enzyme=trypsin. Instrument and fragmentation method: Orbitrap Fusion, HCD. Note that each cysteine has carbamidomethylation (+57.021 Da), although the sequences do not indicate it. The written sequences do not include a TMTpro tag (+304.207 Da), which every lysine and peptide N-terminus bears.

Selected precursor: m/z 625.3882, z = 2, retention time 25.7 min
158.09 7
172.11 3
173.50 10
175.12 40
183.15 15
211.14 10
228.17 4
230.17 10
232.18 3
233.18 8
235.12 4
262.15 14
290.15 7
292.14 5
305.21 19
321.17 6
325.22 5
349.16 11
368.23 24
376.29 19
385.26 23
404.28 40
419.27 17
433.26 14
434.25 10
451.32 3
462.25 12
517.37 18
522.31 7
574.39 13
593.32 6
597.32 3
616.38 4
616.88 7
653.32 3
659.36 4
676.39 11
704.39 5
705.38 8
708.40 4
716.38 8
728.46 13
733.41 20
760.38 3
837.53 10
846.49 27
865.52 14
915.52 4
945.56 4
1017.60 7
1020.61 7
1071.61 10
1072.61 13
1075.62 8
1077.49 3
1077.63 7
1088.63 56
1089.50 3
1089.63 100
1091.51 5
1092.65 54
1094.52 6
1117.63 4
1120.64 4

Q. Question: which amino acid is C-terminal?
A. R, arginine.

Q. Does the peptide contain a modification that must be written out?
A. Modifications to report: none.

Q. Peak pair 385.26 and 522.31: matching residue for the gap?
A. The observed gap, 137.05, agrees with the residue mass of histidine (H), 137.06.

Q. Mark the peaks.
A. 158.09 (y1-NH3), 175.12 (y1), 292.14 (int(PGH)), 305.21 (intact tag), 349.16 (int(GPGH)), 368.23 (y3-NH3), 376.29 (a1), 385.26 (y3), 404.28 (b1), 433.26 (b6^2), 517.37 (b2), 522.31 (y4), 574.39 (b3), 616.38 (precursor-H2O^2), 616.88 (precursor-NH3^2), 659.36 (y6-NH3), 676.39 (y6), 716.38 (y7-NH3), 728.46 (b5), 733.41 (y7), 837.53 (a6), 846.49 (y8), 865.52 (b6)

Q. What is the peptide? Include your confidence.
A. VIGPGHPIR (prob. 99%)

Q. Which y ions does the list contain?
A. y1, y3, y4, y6, y7 and y8.

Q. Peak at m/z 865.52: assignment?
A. The ion b6 gives the peak at m/z 865.52; it corresponds to the first 6 residues (VIGPGH), charge 1+.